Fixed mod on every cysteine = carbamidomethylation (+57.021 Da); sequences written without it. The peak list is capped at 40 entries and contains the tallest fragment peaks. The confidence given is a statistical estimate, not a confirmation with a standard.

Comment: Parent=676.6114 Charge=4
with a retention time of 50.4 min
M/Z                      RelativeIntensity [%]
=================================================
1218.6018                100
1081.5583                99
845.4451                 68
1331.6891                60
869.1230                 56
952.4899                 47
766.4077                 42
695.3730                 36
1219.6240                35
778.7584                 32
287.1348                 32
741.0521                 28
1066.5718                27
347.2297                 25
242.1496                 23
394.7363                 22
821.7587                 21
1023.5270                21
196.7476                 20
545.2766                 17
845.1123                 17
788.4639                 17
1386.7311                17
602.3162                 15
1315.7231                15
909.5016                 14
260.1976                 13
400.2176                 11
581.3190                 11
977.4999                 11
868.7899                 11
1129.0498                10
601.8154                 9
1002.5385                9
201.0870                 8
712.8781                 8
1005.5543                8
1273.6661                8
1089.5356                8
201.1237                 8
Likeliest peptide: VAAELGDRPNVHILHGDLTNYASLK
Reliability: 0.99
Chemical formula: C119H191N35O37
Precursor error: +0.9 ppm
Matched intensity: 43%
Bonds covered: 12 of 24
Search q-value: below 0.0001
Protein: Short chain dehydrogenase (SMACR_01191, A0A8S8ZXZ9)
Species: Sordaria macrospora
Measured neutral mass: 2702.416 Da
Order taken from the database: E4-N10, V11-I13, G16-D17, L18-T19, Y21-A22, L24-K25
Explained peaks: 260.1976 -> y2; 347.2297 -> y3; 581.3190 -> y5; 695.3730 -> y6; 909.5016 -> y8; 1081.5583 -> y10; 1218.6018 -> y11; 1331.6891 -> y12; 845.1123 -> y23^3; 868.7899 -> y24^3; 242.1496 -> b3; 1023.5270 -> b10; 201.1237 -> y4-NH3^2; 201.0870 -> internal AE
Probable second peptide in the scan: TGQLWATGGLYGK (2+), giving 287.1348 -> b3; 400.2176 -> b4; 766.4077 -> y8; 952.4899 -> y9

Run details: Source species: Sordaria macrospora. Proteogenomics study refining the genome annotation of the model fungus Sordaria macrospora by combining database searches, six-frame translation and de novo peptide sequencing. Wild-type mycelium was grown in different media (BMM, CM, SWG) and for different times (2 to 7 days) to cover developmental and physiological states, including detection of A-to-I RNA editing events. Sample conditions: strain: R19027 (wild type); genotype: wild type; genome: PRJNA391581; material: mycelium; time: 7 days; medium: BMM liquid medium; method: trypsin digestion, pH 8. Proteins were digested with trypsin.